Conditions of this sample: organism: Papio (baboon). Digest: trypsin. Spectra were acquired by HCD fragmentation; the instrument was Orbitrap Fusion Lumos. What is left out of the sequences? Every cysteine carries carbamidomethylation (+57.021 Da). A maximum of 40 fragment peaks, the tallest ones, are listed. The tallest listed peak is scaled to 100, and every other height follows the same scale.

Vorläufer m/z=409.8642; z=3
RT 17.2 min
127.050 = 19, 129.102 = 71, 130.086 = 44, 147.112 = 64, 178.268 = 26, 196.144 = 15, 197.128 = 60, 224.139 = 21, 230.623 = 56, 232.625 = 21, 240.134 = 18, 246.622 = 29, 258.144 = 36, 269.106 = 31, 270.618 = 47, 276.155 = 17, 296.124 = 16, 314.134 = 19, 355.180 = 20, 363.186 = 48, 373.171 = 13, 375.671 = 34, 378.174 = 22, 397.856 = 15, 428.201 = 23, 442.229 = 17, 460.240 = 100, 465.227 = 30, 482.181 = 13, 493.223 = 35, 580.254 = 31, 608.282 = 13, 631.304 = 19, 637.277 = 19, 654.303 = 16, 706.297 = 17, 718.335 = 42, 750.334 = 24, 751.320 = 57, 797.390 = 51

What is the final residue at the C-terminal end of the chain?
K (lysine).

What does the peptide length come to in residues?
11 residues long.

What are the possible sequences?
QLMHSGNPSEK
Confidence in the match: 0.99
Also possible: none close

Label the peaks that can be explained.
y1-H2O+ (129.102) | y1-NH3+ (130.086) | y1+ (147.112) | b2-H2O+ (224.139) | y4++ (230.623) | b4-H2O++ (246.622) | y2-H2O+ (258.144) | int MH (269.106) | y2+ (276.155) | int PSE-H2O (296.124) | int PSE (314.134) | b3-H2O+ (355.180) | y3+ (363.186) | b7-H2O++ (375.671) | y8++ (428.201) | y4-H2O+ (442.229) | y4+ (460.240) | b4-NH3+ (493.223) | b5-NH3+ (580.254) | y6+ (631.304) | b6-NH3+ (637.277) | b6+ (654.303) | y7+ (718.335) | b7-H2O+ (750.334) | b7-NH3+ (751.320)

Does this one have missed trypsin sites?
No site was missed.